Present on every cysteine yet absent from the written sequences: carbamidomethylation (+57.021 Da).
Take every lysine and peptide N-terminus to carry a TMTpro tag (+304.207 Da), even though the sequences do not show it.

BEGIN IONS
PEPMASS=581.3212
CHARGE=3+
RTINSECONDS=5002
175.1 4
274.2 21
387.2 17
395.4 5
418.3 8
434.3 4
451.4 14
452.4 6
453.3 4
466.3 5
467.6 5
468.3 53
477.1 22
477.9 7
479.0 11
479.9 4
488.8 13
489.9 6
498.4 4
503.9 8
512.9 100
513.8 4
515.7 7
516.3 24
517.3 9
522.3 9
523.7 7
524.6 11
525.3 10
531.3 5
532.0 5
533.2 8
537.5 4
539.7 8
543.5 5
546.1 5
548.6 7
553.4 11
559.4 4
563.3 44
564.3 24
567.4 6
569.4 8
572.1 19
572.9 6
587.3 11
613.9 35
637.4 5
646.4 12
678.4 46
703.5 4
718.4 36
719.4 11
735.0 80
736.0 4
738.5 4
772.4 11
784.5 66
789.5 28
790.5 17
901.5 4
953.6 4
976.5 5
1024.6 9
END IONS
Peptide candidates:
* DLIGSYAMAELVR [99%]
Modified residues: only the fixed ones | Chemical formula: C71[13C]7H129N17[15N]2O23S | Calculated mass: 1740.9405 Da | Mass error: +0.7 ppm | Intensity explained: 61% | Backbone bonds with an ion: 10 of 12 | Organism: Homo sapiens | Order not fixed by the main ion series: D1-L2, S5-Y6
Assignments: 175.1 = y(1), 274.2 = y(2), 387.2 = y(3), 395.4 = y(7)^2, 477.1 = b(6)^2 or y(8)^2, 498.4 = y(4)-18, 503.9 = b(7)-18^2, 512.9 = b(7)^2, 516.3 = y(4), 517.3 = y(4) iso1, 533.2 = b(2), 539.7 = y(10)-18^2, 587.3 = y(5), 613.9 = b(9)^2, 646.4 = b(3), 678.4 = b(10)^2, 703.5 = b(4), 718.4 = y(6), 719.4 = y(6) iso1, 735.0 = b(11)^2, 772.4 = b(5)-18 or y(7)-17, 784.5 = b(12)^2, 789.5 = y(7), 953.6 = b(6), 1024.6 = b(7)

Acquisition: Species: Homo sapiens. Recorded for this sample: material: retina (macular punch inferior to fovea); mixed in multiplex: post-mortem interval 12 h and 18 h, 7 donors; fraction: high pH fraction 27% acetonitrile. Enzyme: trypsin. Fragmentation by CID; spectra measured on Orbitrap Eclipse. The fragment scans are low resolution (about ±0.5 m/z).